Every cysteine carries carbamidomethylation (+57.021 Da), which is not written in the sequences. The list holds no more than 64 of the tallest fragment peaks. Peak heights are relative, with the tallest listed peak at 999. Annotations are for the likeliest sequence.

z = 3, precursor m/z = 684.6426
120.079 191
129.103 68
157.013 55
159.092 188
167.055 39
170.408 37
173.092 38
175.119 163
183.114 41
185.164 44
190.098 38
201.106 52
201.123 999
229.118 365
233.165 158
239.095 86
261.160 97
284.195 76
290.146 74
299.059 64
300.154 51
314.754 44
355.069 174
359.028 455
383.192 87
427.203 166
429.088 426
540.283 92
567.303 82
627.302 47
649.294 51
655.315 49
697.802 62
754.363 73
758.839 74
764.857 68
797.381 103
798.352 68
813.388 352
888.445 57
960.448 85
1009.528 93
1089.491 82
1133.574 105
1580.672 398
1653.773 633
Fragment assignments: 201.123 [a2], 1580.672 [y13], 229.118 [b2], 813.388 [y7], 120.079 [immonium F], 159.092 [immonium W], 427.203 [y3], 175.119 [y1], 540.283 [y4], 383.192 [b4-18], 960.448 [y8], 1089.491 [y9], 290.146 [y2], 697.802 [y12(2+)], 300.154 [b3], 655.315 [y5], 173.092 [internal-AT]
Candidates, best first: {"DIATAWGTM(+15.99)EFGTDIHDR": "99%"}
Mods: oxidation on M9; Chemical formula: C88H130N24O31S; Mass error: +0.3 ppm; Bond coverage: 12 of 17; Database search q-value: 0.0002; From protein: Male fertility factor kl5 (kl-5, Q5LJN5); Species: Drosophila melanogaster; Neutral mass: 2050.906 Da; Order not shown by the fragments: D1-I2, T4-A5, G7-M9, G12-T13

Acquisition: Taxon: Drosophila melanogaster. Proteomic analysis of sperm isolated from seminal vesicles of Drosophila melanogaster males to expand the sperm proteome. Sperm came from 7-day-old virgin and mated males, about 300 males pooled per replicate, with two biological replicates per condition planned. Experimental condition: strain: w1118; material: sperm from seminal vesicles; time: 7 days old; medium: cornmeal medium. The protease here was trypsin. Acquired on Q Exactive.